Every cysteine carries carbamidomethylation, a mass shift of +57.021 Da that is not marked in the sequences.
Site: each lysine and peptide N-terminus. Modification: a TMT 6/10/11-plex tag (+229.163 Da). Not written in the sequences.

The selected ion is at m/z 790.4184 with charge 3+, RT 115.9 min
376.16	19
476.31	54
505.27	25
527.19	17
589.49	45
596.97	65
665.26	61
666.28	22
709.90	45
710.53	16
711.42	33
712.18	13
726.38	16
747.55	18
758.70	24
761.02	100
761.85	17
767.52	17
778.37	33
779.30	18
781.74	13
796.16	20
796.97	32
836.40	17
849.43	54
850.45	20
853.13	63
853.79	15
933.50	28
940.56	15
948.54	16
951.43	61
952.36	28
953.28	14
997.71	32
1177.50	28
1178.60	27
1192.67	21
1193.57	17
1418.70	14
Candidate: CHPLVDPEPFVALCEK (prob. 0.99)
Chemical formula: C101[13C]8H171N23[15N]2O29S2
Calculated mass: 2368.2325 Da
Intensity explained: 82%
Bond coverage: 10 of 15
Source protein: von Willebrand factor (VWF, P04275)
Protein positions: 237-252
Taxon: Homo sapiens
Observed mass: 2368.233 Da
Marked peaks:
y1	376.16
b6(2+)	476.31
y2	505.27
b2	527.19
b8(2+)	589.49
y8(2+)	596.97
y3	665.26
y3+i	666.28
y10(2+)	709.90
b10(2+)	711.42
b11(2+)	761.02
y11(2+)	767.52
y4	778.37
y4+i	779.30
b12(2+)	796.16
b5	836.40
y5	849.43
y5+i	850.45
b13(2+)	853.13
y6	948.54
b6	951.43
b6+i	952.36
b15(2+)	997.71
b8	1177.50
b8+i	1178.60
y8	1192.67
y8+i	1193.57
y10	1418.70

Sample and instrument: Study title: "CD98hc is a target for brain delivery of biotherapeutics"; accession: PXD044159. Sample source (organism): Homo sapiens. Brain capillaries lysed in DDM buffer, sonicated, reduced/alkylated, TCA-precipitated, LysC/trypsin digested, TMT 10-plex labelled, pooled, high-pH reversed-phase fractionated into 8 fractions; LC-MS2/MS3 on Orbitrap Fusion. Peptides were generated by digestion with trypsin. Acquired on Orbitrap Fusion with CID. The fragment scans are low resolution (about ±0.5 m/z).